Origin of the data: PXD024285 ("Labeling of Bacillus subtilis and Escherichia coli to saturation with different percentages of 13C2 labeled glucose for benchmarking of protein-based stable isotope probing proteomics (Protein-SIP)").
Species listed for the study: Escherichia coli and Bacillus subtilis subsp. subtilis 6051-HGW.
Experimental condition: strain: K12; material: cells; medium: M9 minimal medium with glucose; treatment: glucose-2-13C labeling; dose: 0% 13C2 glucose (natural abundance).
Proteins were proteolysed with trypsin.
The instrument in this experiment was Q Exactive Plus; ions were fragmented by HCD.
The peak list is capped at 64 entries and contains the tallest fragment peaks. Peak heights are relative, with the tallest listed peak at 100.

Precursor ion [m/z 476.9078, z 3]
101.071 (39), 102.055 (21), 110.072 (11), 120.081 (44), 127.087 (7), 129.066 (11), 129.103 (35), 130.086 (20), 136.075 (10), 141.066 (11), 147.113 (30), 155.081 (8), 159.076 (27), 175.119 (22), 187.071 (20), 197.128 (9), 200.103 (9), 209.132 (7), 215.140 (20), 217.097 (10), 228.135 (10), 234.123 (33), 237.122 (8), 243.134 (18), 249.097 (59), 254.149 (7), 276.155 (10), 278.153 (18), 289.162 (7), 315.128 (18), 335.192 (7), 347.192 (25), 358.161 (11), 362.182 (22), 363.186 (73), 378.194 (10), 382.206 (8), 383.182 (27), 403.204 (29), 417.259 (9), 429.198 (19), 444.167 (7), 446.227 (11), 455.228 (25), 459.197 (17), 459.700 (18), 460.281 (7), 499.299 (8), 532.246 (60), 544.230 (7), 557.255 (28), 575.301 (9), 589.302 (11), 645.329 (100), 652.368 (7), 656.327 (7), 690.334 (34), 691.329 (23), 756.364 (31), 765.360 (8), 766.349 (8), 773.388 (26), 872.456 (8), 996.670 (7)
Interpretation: LEDAQVQLENNR
Chance of being right: 0.99
Cleavages seen: 10 of 11 | Residues the ladder does not order: L1-E2
Interpreted peaks:
* 101.07 = immonium Q
* 102.06 = immonium E
* 175.12 = y1
* 215.14 = a2
* 243.13 = b2
* 289.16 = y2
* 315.13 = int(DAQ)
* 358.16 = b3
* 378.19 = y6-H2O 2+
* 403.20 = y3
* 429.20 = b4
* 532.25 = y4
* 557.26 = b5
* 645.33 = y5
* 656.33 = b6
* 756.36 = y6-NH3
* 773.39 = y6
* 872.46 = y7